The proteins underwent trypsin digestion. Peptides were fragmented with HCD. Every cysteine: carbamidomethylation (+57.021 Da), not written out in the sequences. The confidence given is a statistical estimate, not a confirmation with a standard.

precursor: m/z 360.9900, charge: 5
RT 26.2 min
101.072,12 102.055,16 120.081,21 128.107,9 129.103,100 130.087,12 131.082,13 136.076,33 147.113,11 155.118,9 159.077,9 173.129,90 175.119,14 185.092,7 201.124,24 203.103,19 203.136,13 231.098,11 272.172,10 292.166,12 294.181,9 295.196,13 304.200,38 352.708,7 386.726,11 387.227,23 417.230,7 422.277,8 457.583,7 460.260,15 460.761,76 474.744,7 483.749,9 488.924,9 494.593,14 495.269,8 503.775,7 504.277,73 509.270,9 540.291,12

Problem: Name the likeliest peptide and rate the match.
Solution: TVTEYKIDEDGKKFK
Certainty: very likely, 90%

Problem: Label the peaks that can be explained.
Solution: imm(E) 102.055, imm(F) 120.081, y1-H2O 129.103, y1-NH3 130.087, imm(Y) 136.076, y1 147.113, a2 173.129, b2 201.124, y5+++ 203.136, y2 294.181, y5++ 304.200, y6-H2O++ 352.708, y7-H2O++ 417.230, y3 422.277, y11+++ 457.583, y8-H2O++ 474.744, y8++ 483.749, y9++ 540.291

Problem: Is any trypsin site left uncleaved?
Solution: Missed cleavage count: 3; located after K6, K12 and K13.

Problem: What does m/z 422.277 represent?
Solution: Peak m/z 422.277 -> y3: the last 3 residues (KFK), charge 1+.